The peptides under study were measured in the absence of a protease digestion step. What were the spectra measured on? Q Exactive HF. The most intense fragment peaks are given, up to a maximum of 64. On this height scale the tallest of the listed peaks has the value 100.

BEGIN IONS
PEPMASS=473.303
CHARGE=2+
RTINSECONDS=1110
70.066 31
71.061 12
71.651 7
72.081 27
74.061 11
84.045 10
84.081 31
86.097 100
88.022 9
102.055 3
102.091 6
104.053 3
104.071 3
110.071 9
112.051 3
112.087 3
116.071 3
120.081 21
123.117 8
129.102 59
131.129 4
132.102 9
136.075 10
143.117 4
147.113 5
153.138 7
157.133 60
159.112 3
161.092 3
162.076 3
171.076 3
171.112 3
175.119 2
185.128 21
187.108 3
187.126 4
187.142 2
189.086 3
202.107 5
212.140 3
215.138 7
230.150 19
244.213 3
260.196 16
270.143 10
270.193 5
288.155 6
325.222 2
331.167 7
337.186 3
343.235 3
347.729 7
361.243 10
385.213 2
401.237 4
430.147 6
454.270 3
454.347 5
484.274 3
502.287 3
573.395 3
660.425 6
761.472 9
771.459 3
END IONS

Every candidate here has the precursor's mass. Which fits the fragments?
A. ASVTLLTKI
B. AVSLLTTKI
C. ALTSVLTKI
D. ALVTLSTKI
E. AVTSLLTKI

Option C. Matched b and y ions stand at 3 for A, 4 for B, 7 for C, 5 for D and 4 for E.

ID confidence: 0.95
Assigned peaks:
  86.097 L/I immonium
  157.133 a2
  84.081 K-NH3 immonium
  72.081 V immonium
  185.128 b2
  230.150 int(TK)
  260.196 y2
  74.061 T immonium
  361.243 y3
  270.143 int(TSV-H2O)
  761.472 y7
  132.102 y1
  215.138 int(LT)
  288.155 int(TSV)
  660.425 y6
  401.237 int(LTSV)
  187.108 int(SV)
  573.395 y5
  189.086 int(TS)
  161.092 int(TS-CO)
  212.140 int(TK-H2O)
  159.112 int(SV-CO)
  171.076 int(TS-H2O)
  454.270 b5-H2O
  343.235 y3-H2O
  187.142 int(LT-CO)